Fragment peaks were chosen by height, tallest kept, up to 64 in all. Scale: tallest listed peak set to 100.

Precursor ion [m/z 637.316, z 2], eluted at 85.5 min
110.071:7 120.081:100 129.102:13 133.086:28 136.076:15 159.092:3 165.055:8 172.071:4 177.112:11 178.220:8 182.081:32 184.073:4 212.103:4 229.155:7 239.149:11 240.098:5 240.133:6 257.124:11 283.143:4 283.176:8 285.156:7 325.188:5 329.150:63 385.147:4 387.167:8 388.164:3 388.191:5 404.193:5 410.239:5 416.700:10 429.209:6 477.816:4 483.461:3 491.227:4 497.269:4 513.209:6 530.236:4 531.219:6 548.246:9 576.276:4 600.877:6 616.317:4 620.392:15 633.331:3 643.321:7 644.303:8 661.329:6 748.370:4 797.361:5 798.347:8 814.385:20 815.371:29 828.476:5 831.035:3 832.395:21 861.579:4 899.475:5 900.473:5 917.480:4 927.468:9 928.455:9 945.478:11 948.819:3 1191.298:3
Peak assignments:
  182.081 y1
  329.150 y2
  257.124 b2
  404.193 b3
  491.227 b4
  548.246 b5
  661.329 b6
  832.395 b8
  945.478 b9
  240.098 b2-NH3
  387.167 b3-NH3
  530.236 b5-H2O
  531.219 b5-NH3
  643.321 b6-H2O
  644.303 b6-NH3
  814.385 b8-H2O
  815.371 b8-NH3
  927.468 b9-H2O
  928.455 b9-NH3
  633.331 a6
  917.480 a9
  172.071 internal-NG
  285.156 internal-GIN
  120.081 imm(F)
  136.076 imm(Y)
Call: QQFSGINGIFY
ID confidence: 0.99
Modifications: none | Molecular formula: C60H84N14O17 | Share of listed intensity explained: 61% | Bonds covered: 8 of 10 | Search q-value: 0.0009 | Protein: Solute carrier family 2, facilitated glucose transporter member 2 (SLC2A2, P11168) | Order not shown by the fragments: N7-G8

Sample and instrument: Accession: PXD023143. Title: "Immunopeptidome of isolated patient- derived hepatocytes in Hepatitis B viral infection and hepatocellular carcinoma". Taxon: Homo sapiens. Experimental condition: extract: HLA-I bound peptides (immunoprecipitation). The peptides went into the measurement without being digested by a protease. Fragmentation by HCD; spectra measured on Orbitrap Fusion Lumos.